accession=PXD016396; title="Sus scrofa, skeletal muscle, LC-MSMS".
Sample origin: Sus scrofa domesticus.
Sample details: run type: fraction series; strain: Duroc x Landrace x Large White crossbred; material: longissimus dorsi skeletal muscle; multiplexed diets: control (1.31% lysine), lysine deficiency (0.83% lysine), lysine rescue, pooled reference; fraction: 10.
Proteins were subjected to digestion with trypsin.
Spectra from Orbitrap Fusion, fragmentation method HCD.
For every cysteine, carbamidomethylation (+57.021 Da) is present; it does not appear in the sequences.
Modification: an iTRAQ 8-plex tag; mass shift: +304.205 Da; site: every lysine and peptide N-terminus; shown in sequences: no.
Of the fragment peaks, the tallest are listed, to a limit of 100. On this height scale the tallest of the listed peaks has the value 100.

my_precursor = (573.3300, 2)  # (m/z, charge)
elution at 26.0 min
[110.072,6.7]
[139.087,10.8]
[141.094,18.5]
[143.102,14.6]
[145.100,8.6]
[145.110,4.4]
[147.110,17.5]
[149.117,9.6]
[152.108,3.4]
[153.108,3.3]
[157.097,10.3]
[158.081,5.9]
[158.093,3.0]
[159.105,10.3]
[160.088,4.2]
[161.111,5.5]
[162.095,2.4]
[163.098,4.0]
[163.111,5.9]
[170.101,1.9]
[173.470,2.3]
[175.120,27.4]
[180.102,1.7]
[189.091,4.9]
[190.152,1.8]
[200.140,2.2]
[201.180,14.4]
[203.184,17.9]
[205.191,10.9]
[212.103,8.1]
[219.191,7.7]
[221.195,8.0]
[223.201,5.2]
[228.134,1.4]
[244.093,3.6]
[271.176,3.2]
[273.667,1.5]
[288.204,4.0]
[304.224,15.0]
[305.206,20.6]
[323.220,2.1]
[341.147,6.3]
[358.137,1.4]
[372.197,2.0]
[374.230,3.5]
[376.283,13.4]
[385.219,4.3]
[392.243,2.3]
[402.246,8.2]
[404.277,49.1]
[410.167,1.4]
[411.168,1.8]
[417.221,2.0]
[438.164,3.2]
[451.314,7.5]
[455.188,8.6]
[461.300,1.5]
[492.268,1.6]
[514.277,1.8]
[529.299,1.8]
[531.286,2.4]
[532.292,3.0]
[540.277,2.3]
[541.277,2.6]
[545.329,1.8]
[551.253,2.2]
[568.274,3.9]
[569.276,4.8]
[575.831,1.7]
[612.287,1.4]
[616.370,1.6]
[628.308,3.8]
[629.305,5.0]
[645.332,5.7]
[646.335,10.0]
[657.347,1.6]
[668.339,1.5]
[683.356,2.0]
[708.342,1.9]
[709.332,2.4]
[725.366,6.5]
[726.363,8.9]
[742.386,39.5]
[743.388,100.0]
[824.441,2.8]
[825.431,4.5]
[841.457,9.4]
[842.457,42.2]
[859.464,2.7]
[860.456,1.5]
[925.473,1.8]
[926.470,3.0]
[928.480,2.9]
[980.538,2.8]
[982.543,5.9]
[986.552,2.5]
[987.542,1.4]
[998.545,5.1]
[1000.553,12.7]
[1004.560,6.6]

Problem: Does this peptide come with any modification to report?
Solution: None to report.

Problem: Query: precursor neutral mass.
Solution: Neutral mass = 2 × (m/z − 1.00728) = 1144.645 Da.

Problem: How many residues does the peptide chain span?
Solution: Residue count: 7.

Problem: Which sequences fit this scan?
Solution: VPNENIR
Assignment confidence: confident
Alternatives: -

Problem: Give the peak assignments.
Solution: y1-NH3 at 158.09 | y1 at 175.12 | y2-NH3 at 271.18 | y2 at 288.20 | PNE internal at 341.15 | NEN internal at 358.14 | a1 at 376.28 | y3-NH3 at 385.22 | y3 at 402.25 | b1 at 404.28 | PNEN internal at 455.19 | y4 at 531.29 | PNENI internal at 568.27 | y5-NH3 at 628.31 | y5 at 645.33 | y6-NH3 at 725.37 | y6 at 742.39

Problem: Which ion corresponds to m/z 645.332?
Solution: The ion at m/z 645.332 is y5, corresponding to the last 5 residues (NENIR), charge 1+.

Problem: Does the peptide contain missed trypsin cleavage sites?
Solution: No missed sites.

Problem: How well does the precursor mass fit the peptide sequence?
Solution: Referenced to the computed m/z of 573.3326, the error is -4.6 ppm.

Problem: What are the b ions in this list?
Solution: b1.